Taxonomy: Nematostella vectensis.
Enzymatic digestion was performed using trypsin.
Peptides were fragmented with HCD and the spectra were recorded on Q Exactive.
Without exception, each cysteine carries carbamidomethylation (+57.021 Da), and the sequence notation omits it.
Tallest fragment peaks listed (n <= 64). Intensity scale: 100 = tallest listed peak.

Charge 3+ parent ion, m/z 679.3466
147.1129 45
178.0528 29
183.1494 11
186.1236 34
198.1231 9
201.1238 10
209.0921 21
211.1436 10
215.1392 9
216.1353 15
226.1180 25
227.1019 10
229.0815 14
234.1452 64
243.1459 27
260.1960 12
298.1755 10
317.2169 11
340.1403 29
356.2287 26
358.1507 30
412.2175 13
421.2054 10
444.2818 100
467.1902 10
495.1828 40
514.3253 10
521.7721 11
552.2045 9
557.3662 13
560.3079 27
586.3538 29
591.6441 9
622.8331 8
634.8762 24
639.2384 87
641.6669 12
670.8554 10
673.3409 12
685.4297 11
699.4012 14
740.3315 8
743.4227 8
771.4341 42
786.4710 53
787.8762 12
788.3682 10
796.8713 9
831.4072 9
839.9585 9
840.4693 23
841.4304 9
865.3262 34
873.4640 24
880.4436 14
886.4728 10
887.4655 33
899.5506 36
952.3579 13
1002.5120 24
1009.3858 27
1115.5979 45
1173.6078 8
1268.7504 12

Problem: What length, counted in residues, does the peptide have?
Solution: 19 residues.

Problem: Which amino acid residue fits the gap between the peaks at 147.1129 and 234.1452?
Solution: A residue mass of 87.0320, that of serine (S), matches the observed gap of 87.0323.

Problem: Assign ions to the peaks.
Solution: 147.1129 y1 | 183.1494 int. LP-CO | 186.1236 int. GK | 201.1238 int. LS | 209.0921 int. PE-H2O | 211.1436 int. LP | 215.1392 int. LT | 216.1353 y2-H2O | 227.1019 int. PE | 229.0815 b2 | 234.1452 y2 | 298.1755 int. PLS | 444.2818 y4 | 467.1902 a4 | 495.1828 b4 | 514.3253 y9^2 | 552.2045 b5 | 557.3662 y5 | 560.3079 y16^3 | 586.3538 y11^2 | 639.2384 b6 | 641.6669 y18^3 | 673.3409 precursor-H2O^3 | 685.4297 y6 | 699.4012 y13^2 | 740.3315 b14^2 | 771.4341 y15^2 | 786.4710 y7 | 787.8762 b15-H2O^2 | 788.3682 b15-NH3^2 | 796.8713 b15^2 | 839.9585 y16^2 | 865.3262 b8 | 899.5506 y8 | 952.3579 b9 | 1009.3858 b10

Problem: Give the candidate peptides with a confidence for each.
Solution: [+42.0106]-ADEHGSPESGKLTQLPLSK
Estimated probability: 99%
Not ruled out: none